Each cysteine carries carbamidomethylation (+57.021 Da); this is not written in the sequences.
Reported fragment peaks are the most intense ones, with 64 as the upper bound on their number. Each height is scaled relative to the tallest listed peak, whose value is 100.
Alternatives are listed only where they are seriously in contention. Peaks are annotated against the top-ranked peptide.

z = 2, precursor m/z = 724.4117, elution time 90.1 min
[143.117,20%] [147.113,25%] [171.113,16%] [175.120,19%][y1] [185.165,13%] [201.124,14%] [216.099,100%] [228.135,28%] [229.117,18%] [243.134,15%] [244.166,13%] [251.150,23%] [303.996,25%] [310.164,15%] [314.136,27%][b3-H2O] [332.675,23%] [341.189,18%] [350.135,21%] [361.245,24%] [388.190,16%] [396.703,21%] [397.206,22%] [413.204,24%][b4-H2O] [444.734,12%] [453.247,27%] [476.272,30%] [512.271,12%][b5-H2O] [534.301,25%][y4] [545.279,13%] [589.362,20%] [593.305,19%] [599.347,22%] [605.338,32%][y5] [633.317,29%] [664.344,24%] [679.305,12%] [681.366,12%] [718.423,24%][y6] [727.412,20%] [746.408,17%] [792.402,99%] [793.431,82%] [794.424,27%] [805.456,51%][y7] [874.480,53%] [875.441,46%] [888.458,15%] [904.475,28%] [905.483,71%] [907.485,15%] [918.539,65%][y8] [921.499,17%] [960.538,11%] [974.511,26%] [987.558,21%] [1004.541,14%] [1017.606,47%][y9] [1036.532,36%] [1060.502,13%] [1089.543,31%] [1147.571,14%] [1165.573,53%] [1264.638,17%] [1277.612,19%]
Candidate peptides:
* ETTVVLSLAPYVR (0.99)
Modifications: none; Chemical formula: C66H110N16O20; Calculated mass: 1446.8082 Da; Precursor error: +0.4 ppm; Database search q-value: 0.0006; From protein: Neural cell adhesion molecule L1-like protein (CHL1, A0A3Q1NDP4); Taxon: Bos taurus; Observed mass: 1446.809 Da; Residues the ladder does not order: E1-V4, P10-V12
Further peaks fit a co-eluting peptide: VAGMDVELTVEER (2+, m/z 724.36): 171.113 [b2]; 228.135 [b3]; 633.317 [y5]; 875.441 [y7]; 974.511 [y8]; 1089.543 [y9]

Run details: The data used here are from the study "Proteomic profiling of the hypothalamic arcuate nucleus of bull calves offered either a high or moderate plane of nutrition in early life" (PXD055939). The sample analysed here came from Bos taurus. Sample conditions: material: hypothalamic arcuate nucleus. The protein sample was treated with trypsin for digestion. Fragmentation by HCD; spectra measured on Q Exactive HF.